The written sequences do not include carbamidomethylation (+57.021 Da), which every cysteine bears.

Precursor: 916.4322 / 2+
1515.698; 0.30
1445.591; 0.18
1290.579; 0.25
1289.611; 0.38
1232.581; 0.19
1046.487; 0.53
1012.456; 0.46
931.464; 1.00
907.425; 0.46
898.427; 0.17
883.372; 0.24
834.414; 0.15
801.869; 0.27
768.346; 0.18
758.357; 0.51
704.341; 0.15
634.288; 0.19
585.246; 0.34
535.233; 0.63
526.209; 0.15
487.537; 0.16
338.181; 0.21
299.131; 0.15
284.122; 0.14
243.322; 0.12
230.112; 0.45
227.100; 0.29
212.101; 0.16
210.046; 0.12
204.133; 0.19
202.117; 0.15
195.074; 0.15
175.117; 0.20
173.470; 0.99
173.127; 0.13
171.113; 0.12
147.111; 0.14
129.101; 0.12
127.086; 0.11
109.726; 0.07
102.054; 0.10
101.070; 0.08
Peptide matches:
- QTSPEGSVDPSLVSEDGK: 99%
Modifications: none
Formula: C75H122N20O33
Mass error: +0.8 ppm
Cleavages seen: 10 of 17
Residues whose order the peaks leave open: Q1-T2, P4-E5, S7-V8, S11-V13, S14-D16
Matched peaks: 931.464: y9; 535.233: y5; 1046.487: y10; 758.357: y15 2+; 907.425: p-H2O 2+; 230.112: b2; 1289.611: y13; 585.246: internal PEGSVD; 1515.698: y15; 227.100: internal PE; 801.869: y16 2+; 883.372: b9-H2O; 204.133: y2; 1232.581: y12; 768.346: b8-H2O; 212.101: b2-H2O; 526.209: b5-NH3; 834.414: y8; 202.117: a2; 299.131: b3-H2O; 147.111: y1; 284.122: internal PEG; 129.101: y1-H2O; 102.054: immonium E; 101.070: a1

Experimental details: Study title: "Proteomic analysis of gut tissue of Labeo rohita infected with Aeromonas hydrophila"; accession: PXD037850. The sample was sourced from Labeo rohita. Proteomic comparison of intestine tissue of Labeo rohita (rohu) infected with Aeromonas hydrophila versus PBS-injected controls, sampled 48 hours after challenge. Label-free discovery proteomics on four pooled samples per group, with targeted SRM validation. The sample: material: intestine tissue; treatment: vehicle (PBS injection); time: 48 hours post infection. Digest: trypsin. Spectra were acquired by HCD fragmentation; the instrument was Orbitrap Fusion.